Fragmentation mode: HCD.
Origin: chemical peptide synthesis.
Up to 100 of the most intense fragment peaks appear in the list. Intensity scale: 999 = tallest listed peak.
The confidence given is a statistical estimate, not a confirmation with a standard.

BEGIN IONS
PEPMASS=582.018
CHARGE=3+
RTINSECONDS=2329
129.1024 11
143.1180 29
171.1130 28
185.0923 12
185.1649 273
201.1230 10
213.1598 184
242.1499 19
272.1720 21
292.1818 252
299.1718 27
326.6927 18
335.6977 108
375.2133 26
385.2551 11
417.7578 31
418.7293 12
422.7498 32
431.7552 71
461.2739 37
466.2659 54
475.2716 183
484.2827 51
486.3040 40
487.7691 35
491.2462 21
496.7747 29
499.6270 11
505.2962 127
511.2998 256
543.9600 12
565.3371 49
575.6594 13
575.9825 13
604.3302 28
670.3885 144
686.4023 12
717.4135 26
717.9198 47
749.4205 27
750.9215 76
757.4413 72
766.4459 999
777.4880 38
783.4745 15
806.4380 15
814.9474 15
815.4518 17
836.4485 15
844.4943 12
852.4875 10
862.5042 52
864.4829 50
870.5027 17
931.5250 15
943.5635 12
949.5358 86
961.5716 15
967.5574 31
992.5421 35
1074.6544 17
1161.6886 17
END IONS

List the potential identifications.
{"VLPPKEIPSLSPTIPR": "99%"}

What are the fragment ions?
272.17 y2, 385.26 y3, 486.30 y4, 292.18 y5^2, 670.39 y6, 335.70 y6^2, 783.47 y7, 870.50 y8, 967.56 y9, 484.28 y9^2, 717.92 y13^2, 766.45 y14^2, 511.30 y14^3, 213.16 b2, 777.49 b7, 961.57 b9, 1074.65 b10, 1161.69 b11, 326.69 y6-H2O^2, 852.49 y8-H2O, 757.44 y14-H2O^2, 943.56 b9-H2O, 185.16 a2, 185.09 int PS, 201.12 int SL, 565.34 int PPKEI